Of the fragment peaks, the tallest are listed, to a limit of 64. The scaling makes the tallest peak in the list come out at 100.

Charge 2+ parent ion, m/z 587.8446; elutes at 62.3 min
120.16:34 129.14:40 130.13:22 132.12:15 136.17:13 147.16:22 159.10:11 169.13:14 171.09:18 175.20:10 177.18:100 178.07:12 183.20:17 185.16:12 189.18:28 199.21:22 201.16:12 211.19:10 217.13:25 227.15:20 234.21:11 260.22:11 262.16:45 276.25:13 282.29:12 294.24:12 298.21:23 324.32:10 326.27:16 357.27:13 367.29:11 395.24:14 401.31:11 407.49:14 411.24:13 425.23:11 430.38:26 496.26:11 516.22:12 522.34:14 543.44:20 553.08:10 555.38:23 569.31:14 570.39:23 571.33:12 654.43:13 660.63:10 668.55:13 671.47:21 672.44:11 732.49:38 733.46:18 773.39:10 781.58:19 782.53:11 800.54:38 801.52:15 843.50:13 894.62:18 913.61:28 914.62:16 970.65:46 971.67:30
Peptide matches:
- (cam)-FGLEQIGLIK (0.80)
Matched peaks:
  147.16 y_1
  260.22 y_2
  430.38 y_4
  543.44 y_5
  671.47 y_6
  800.54 y_7
  913.61 y_8
  970.65 y_9
  262.16 b_2
  129.14 y_1-H2O
  654.43 y_6-NH3
  357.27 b_3-H2O
  177.18 a_1
  234.21 a_2
  120.16 immonium F
  672.44 y_6 iso1
  801.52 y_7 iso1
  914.62 y_8 iso1
  971.67 y_9 iso1

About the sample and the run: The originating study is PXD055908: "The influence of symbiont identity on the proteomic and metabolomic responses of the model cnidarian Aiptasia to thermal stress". The biological material was derived from Exaiptasia diaphana. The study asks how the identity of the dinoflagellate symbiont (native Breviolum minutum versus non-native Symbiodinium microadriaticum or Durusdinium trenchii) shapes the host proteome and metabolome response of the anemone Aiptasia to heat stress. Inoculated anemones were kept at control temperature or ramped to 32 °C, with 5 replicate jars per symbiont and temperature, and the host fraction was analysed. Peptides were produced with trypsin as the protease. Spectra were recorded on Orbitrap Fusion Lumos using HCD fragmentation. MS2 resolution: low (0.5 m/z tolerance).